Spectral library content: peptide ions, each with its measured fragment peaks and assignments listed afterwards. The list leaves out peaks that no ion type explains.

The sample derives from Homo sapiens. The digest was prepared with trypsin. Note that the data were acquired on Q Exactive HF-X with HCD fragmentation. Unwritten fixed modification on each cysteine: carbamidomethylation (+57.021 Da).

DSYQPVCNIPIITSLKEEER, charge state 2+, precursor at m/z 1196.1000
• 1314.7299, 999 = y11
• 136.0762, 342 = Y immonium
• 584.2885, 198 = internal PVCNI
• 471.2039, 183 = internal PVCN
• 348.1191, 175 = b3-H2O
• 1898.0231, 163 = y16
• 292.1302, 146 = internal YQ
• 991.5052, 136 = y8
• 1701.8879, 99 = y14
• 357.1604, 93 = internal PVC
• 949.5233, 78 = y16(2+)
• 1104.5988, 78 = y9
• 1427.8114, 76 = y12
• 1541.8542, 70 = y13
• 690.3334, 70 = y5
• 494.1884, 68 = b4
• 275.0799, 66 = internal CN
• 890.4608, 65 = y7
• 388.1662, 61 = internal CNI
• 1005.0349, 61 = y17-NH3(2+)
• 562.2508, 60 = y4
• 304.1615, 59 = y2
• 366.1310, 54 = b3
• 175.1201, 45 = y1
• 1077.4681, 44 = b9
• 197.1290, 43 = internal PV
• 1004.5477, 42 = y17-H2O(2+)
• 433.2057, 41 = y3
• 1297.7224, 40 = y11-NH3
• 591.2437, 37 = b5
• 169.1340, 36 = internal PV-CO
• 325.1878, 32 = internal QPV
• 803.4236, 28 = y6
• 1800.9570, 27 = y15
• 964.3848, 24 = b8
• 1217.6750, 23 = y10
• 1296.7065, 23 = y11-H2O
• 1060.4348, 19 = b9-NH3
• 203.0673, 19 = b2
• 476.1754, 19 = b4-H2O
• 1880.9680, 18 = y16-NH3
• 657.8721, 17 = y11(2+)
• 851.4605, 16 = y14(2+)
• 183.1502, 15 = internal IP-CO
• 211.1447, 14 = internal IP
• 251.1036, 14 = internal SY
• 374.1479, 13 = internal VCN
• 850.3378, 13 = b7
• 947.3529, 13 = b8-NH3
• 946.3869, 13 = b8-H2O
• 832.3364, 13 = b7-H2O
• 379.1638, 13 = internal SYQ
• 338.1349, 12 = a3
Est. probability: 99%